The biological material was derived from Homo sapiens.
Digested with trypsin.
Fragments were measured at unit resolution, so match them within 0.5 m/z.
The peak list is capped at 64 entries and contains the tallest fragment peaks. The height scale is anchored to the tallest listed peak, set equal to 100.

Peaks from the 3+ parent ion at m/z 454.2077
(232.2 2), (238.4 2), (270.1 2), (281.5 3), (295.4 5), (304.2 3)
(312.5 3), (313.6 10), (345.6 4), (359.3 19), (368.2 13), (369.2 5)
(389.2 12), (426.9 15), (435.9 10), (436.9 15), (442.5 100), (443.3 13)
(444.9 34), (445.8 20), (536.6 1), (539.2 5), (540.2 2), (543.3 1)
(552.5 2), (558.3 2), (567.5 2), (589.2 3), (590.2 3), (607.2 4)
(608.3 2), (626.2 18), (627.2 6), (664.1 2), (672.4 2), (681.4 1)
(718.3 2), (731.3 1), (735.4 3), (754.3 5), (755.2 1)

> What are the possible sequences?
QVHEIQSC[Carbamidomethyl]M[Oxidation]GR
Confidence in the match: 99%
Alternative assignments: nothing close

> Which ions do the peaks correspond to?
359.3 -> b6-H2O 2+, 626.2 -> y5, 368.2 -> b6 2+, 313.6 -> y5 2+, 627.2 -> y5 M+1, 539.2 -> y4, 754.3 -> y6, 607.2 -> b5, 590.2 -> b5-NH3, 735.4 -> b6, 304.2 -> b5 2+, 540.2 -> y4 M+1, 608.3 -> b5 M+1, 755.2 -> y6 M+1

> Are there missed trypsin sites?
There are none.

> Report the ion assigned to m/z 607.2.
That peak, m/z 607.2, is b5: the first 5 residues (QVHEI), charge 1+.

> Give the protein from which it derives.
Golgi SNAP receptor complex member 2 (GOSR2, O14653), residues 11 to 21.